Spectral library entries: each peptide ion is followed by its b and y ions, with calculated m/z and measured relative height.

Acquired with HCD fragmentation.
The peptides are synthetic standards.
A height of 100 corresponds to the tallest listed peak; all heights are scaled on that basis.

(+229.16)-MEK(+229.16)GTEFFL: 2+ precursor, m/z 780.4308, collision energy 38
m/z = 132.102, y = 1, annotation = y1
m/z = 279.170, y = 9, annotation = y2
m/z = 361.211, y = 10, annotation = b1
m/z = 452.770, y = 5, annotation = b4^2
m/z = 490.253, y = 13, annotation = b2
m/z = 503.294, y = 15, annotation = b5^2
m/z = 567.815, y = 100, annotation = b6^2
m/z = 641.349, y = 55, annotation = b7^2
m/z = 714.883, y = 20, annotation = b8^2
m/z = 847.511, y = 2, annotation = b3
m/z = 904.533, y = 1, annotation = b4
m/z = 1005.580, y = 1, annotation = b5
m/z = 1070.608, y = 3, annotation = y7
m/z = 1134.623, y = 5, annotation = b6
m/z = 1199.651, y = 4, annotation = y8
m/z = 1281.691, y = 2, annotation = b7

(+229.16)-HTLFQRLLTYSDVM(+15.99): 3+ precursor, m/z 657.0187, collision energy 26
m/z = 166.053, y = 80, annotation = y1
m/z = 265.122, y = 19, annotation = y2
m/z = 380.149, y = 2, annotation = y3
m/z = 467.181, y = 5, annotation = y4
m/z = 506.798, y = 2, annotation = b6^2
m/z = 581.361, y = 1, annotation = b3
m/z = 619.882, y = 19, annotation = b8^2
m/z = 630.244, y = 2, annotation = y5
m/z = 670.406, y = 14, annotation = b9^2
m/z = 731.292, y = 2, annotation = y6
m/z = 751.938, y = 14, annotation = b10^2
m/z = 795.454, y = 11, annotation = b11^2
m/z = 852.967, y = 100, annotation = b12^2
m/z = 902.501, y = 69, annotation = b13^2

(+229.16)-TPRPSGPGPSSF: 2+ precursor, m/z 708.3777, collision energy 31
m/z = 166.086, y = 8, annotation = y1
m/z = 253.118, y = 12, annotation = y2
m/z = 331.218, y = 62, annotation = b1
m/z = 413.243, y = 6, annotation = b6^2
m/z = 437.203, y = 21, annotation = y4
m/z = 461.769, y = 4, annotation = b7^2
m/z = 490.280, y = 13, annotation = b8^2
m/z = 494.225, y = 4, annotation = y5
m/z = 538.806, y = 11, annotation = b9^2
m/z = 543.272, y = 4, annotation = y11^2
m/z = 582.322, y = 36, annotation = b10^2
m/z = 584.372, y = 14, annotation = b3
m/z = 591.277, y = 27, annotation = y6
m/z = 625.838, y = 45, annotation = b11^2
m/z = 648.299, y = 17, annotation = y7
m/z = 768.457, y = 8, annotation = b5
m/z = 825.478, y = 15, annotation = b6
m/z = 832.384, y = 23, annotation = y9
m/z = 922.531, y = 3, annotation = b7
m/z = 979.552, y = 21, annotation = b8
m/z = 988.485, y = 3, annotation = y10
m/z = 1085.537, y = 100, annotation = y11
m/z = 1163.637, y = 6, annotation = b10

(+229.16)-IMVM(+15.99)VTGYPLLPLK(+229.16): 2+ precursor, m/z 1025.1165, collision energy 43
m/z = 343.254, y = 54, annotation = b1
m/z = 376.276, y = 60, annotation = y1
m/z = 474.295, y = 42, annotation = b2
m/z = 489.360, y = 8, annotation = y2
m/z = 573.363, y = 30, annotation = b3
m/z = 586.413, y = 100, annotation = y3
m/z = 699.497, y = 16, annotation = y4
m/z = 720.399, y = 12, annotation = b4
m/z = 819.467, y = 5, annotation = b5
m/z = 909.633, y = 14, annotation = y6
m/z = 920.515, y = 2, annotation = b6
m/z = 977.536, y = 6, annotation = b7
m/z = 1129.718, y = 1, annotation = y8
m/z = 1140.599, y = 3, annotation = b8

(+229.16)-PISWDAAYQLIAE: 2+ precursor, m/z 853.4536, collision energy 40
m/z = 148.060, y = 8, annotation = y1
m/z = 219.098, y = 10, annotation = y2
m/z = 440.307, y = 23, annotation = b2
m/z = 527.339, y = 24, annotation = b3
m/z = 713.418, y = 9, annotation = b4
m/z = 828.445, y = 73, annotation = b5
m/z = 899.482, y = 60, annotation = b6
m/z = 970.520, y = 100, annotation = b7
m/z = 1133.583, y = 20, annotation = b8
m/z = 1261.641, y = 10, annotation = b9

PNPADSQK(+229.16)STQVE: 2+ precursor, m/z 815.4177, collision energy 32
m/z = 212.103, y = 87, annotation = b2
m/z = 309.156, y = 5, annotation = b3
m/z = 375.187, y = 6, annotation = y3
m/z = 380.193, y = 6, annotation = b4
m/z = 495.220, y = 18, annotation = b5
m/z = 577.804, y = 11, annotation = b9^2
m/z = 628.328, y = 6, annotation = b10^2
m/z = 692.357, y = 25, annotation = b11^2
m/z = 709.870, y = 100, annotation = y11^2
m/z = 741.891, y = 8, annotation = b12^2
m/z = 920.525, y = 19, annotation = y6
m/z = 1048.584, y = 8, annotation = y7
m/z = 1135.616, y = 16, annotation = y8
m/z = 1250.643, y = 17, annotation = y9
m/z = 1418.732, y = 23, annotation = y11

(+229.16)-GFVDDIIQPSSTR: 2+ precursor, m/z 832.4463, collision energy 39
m/z = 175.119, y = 28, annotation = y1
m/z = 276.167, y = 7, annotation = y2
m/z = 287.192, y = 31, annotation = b1
m/z = 363.199, y = 5, annotation = y3
m/z = 434.260, y = 37, annotation = b2
m/z = 450.231, y = 2, annotation = y4
m/z = 533.328, y = 15, annotation = b3
m/z = 547.283, y = 33, annotation = y5
m/z = 648.355, y = 41, annotation = b4
m/z = 675.342, y = 12, annotation = y6
m/z = 763.382, y = 100, annotation = b5
m/z = 788.426, y = 12, annotation = y7
m/z = 876.466, y = 47, annotation = b6
m/z = 901.510, y = 47, annotation = y8
m/z = 989.551, y = 22, annotation = b7
m/z = 1016.537, y = 30, annotation = y9
m/z = 1117.609, y = 16, annotation = b8
m/z = 1131.564, y = 12, annotation = y10
m/z = 1230.632, y = 8, annotation = y11
m/z = 1377.701, y = 5, annotation = y12
m/z = 1489.774, y = 6, annotation = b12

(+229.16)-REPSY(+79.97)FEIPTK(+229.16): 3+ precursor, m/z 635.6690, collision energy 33
m/z = 287.692, y = 36, annotation = y3^2
m/z = 344.234, y = 2, annotation = y4^2
m/z = 350.203, y = 3, annotation = b4^2
m/z = 376.276, y = 12, annotation = y1
m/z = 386.271, y = 3, annotation = b1
m/z = 471.718, y = 10, annotation = b5^2
m/z = 477.323, y = 13, annotation = y2
m/z = 515.314, y = 4, annotation = b2
m/z = 545.252, y = 9, annotation = b6^2
m/z = 574.376, y = 100, annotation = y3
m/z = 609.773, y = 75, annotation = b7^2
m/z = 666.315, y = 33, annotation = b8^2
m/z = 687.460, y = 7, annotation = y4
m/z = 816.503, y = 2, annotation = y5
m/z = 963.571, y = 2, annotation = y6
m/z = 1218.539, y = 8, annotation = b7
m/z = 1331.623, y = 4, annotation = b8

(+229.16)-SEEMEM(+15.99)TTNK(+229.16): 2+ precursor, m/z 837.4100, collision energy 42
m/z = 317.202, y = 41, annotation = b1
m/z = 376.276, y = 56, annotation = y1
m/z = 446.245, y = 55, annotation = b2
m/z = 490.319, y = 46, annotation = y2
m/z = 575.287, y = 100, annotation = b3
m/z = 591.366, y = 75, annotation = y3
m/z = 692.414, y = 24, annotation = y4
m/z = 706.328, y = 44, annotation = b4
m/z = 835.370, y = 55, annotation = b5

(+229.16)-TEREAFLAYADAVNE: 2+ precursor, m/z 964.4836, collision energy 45
m/z = 148.060, y = 25, annotation = y1
m/z = 262.103, y = 31, annotation = y2
m/z = 331.218, y = 28, annotation = b1
m/z = 460.260, y = 37, annotation = b2
m/z = 538.801, y = 83, annotation = b7^2
m/z = 574.319, y = 100, annotation = b8^2
m/z = 616.362, y = 12, annotation = b3
m/z = 655.851, y = 29, annotation = b9^2
m/z = 691.369, y = 9, annotation = b10^2
m/z = 745.404, y = 9, annotation = b4
m/z = 748.883, y = 37, annotation = b11^2
m/z = 784.401, y = 2, annotation = b12^2
m/z = 816.441, y = 9, annotation = b5
m/z = 963.510, y = 20, annotation = b6
m/z = 1076.594, y = 16, annotation = b7
m/z = 1147.631, y = 18, annotation = b8
m/z = 1310.694, y = 2, annotation = b9
m/z = 1496.758, y = 4, annotation = b11